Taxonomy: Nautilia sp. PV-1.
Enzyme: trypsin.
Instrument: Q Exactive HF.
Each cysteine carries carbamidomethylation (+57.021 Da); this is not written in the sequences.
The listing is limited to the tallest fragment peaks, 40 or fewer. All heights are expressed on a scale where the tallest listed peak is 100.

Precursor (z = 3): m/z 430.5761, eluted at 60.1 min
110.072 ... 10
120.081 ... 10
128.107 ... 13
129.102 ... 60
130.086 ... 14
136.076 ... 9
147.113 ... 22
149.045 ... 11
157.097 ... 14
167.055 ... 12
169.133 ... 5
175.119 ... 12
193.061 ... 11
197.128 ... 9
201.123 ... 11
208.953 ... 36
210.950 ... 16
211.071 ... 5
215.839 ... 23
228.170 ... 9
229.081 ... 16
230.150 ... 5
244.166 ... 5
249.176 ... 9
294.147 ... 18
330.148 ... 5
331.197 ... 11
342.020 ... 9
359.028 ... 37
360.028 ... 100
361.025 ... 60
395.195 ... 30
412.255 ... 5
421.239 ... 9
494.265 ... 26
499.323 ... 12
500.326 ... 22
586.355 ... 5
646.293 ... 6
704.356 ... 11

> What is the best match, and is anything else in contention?
VKSPIDGVVTM(ox)K
Estimated confidence: 99%

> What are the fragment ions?
y1-H2O 129.102, y3 395.195, y4 494.265, y1 147.113, y2 294.147, y1-NH3 130.086, y3-CH4SO 331.197, b2 228.170, y2-CH4SO 230.150, b4 412.255, y6-CH4SO 586.355

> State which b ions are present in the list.
b2 and b4.

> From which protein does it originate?
Secretion protein HlyD (NAMH_1439, B9L643, Nautilia profundicola), residues 168 to 179.

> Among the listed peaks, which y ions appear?
y1, y2, y3 and y4.